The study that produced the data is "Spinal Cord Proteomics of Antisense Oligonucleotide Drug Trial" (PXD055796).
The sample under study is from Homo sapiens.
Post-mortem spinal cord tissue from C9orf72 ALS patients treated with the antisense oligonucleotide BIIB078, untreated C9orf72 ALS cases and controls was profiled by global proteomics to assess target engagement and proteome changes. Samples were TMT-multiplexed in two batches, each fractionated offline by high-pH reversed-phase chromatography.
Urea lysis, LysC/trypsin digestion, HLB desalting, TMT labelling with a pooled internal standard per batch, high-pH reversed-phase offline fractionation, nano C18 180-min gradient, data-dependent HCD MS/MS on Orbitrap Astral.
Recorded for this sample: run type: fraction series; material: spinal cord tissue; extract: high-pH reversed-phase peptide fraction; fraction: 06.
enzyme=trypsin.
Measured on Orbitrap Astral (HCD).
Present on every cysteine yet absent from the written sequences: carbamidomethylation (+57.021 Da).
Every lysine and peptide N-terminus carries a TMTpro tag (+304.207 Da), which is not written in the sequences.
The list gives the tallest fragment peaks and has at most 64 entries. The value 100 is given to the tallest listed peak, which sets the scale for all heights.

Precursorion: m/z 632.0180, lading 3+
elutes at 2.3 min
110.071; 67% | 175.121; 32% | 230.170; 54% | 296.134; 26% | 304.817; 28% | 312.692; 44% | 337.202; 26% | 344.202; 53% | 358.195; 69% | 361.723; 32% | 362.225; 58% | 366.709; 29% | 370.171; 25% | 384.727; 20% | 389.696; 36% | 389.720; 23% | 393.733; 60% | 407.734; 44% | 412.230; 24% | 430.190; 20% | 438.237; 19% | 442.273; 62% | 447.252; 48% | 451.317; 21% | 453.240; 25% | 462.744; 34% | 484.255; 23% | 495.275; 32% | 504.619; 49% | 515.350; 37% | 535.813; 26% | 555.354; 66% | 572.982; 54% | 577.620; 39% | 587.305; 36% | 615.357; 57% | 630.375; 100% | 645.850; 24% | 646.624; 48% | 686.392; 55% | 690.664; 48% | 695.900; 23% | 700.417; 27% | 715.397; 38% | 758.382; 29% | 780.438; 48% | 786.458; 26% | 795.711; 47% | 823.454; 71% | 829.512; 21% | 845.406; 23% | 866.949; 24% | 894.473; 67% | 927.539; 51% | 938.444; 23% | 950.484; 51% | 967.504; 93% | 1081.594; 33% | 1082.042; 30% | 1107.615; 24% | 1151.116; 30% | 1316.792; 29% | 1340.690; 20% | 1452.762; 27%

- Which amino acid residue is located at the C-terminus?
  Arginine, written R.

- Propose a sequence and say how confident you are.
  1) HLCVIGSHAVNGVAR [99%]

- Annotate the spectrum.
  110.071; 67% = imm. H | 175.121; 32% = y1 | 230.170; 54% = unassigned | 296.134; 26% = int(SHA) | 304.817; 28% = unassigned | 312.692; 44% = unassigned | 337.202; 26% = unassigned | 344.202; 53% = unassigned | 358.195; 69% = b3 2+ | 361.723; 32% = unassigned | 362.225; 58% = unassigned | 366.709; 29% = unassigned | 370.171; 25% = unassigned | 384.727; 20% = unassigned | 389.696; 36% = unassigned | 389.720; 23% = unassigned | 393.733; 60% = unassigned | 407.734; 44% = b4 2+ | 412.230; 24% = y8 2+ | 430.190; 20% = unassigned | 438.237; 19% = unassigned | 442.273; 62% = b1 | 447.252; 48% = unassigned | 451.317; 21% = unassigned | 453.240; 25% = unassigned | 462.744; 34% = unassigned | 484.255; 23% = y10 2+ | 495.275; 32% = unassigned | 504.619; 49% = unassigned | 515.350; 37% = unassigned | 535.813; 26% = unassigned | 555.354; 66% = b2 | 572.982; 54% = unassigned | 577.620; 39% = unassigned | 587.305; 36% = unassigned | 615.357; 57% = y6 | 630.375; 100% = unassigned | 645.850; 24% = unassigned | 646.624; 48% = unassigned | 686.392; 55% = y7 | 690.664; 48% = unassigned | 695.900; 23% = unassigned | 700.417; 27% = unassigned | 715.397; 38% = b3 | 758.382; 29% = unassigned | 780.438; 48% = unassigned | 786.458; 26% = unassigned | 795.711; 47% = unassigned | 823.454; 71% = y8 | 829.512; 21% = unassigned | 845.406; 23% = unassigned | 866.949; 24% = unassigned | 894.473; 67% = unassigned | 927.539; 51% = b5 | 938.444; 23% = unassigned | 950.484; 51% = y10-NH3 | 967.504; 93% = y10 | 1081.594; 33% = unassigned | 1082.042; 30% = unassigned | 1107.615; 24% = unassigned | 1151.116; 30% = unassigned | 1316.792; 29% = unassigned | 1340.690; 20% = unassigned | 1452.762; 27% = y14

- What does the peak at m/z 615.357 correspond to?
  Peak at m/z 615.357, assigned y6: the last 6 residues (VNGVAR), charge 1+.

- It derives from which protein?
  Glycogen phosphorylase, brain form (PYGB, P11216), residues 444 to 458.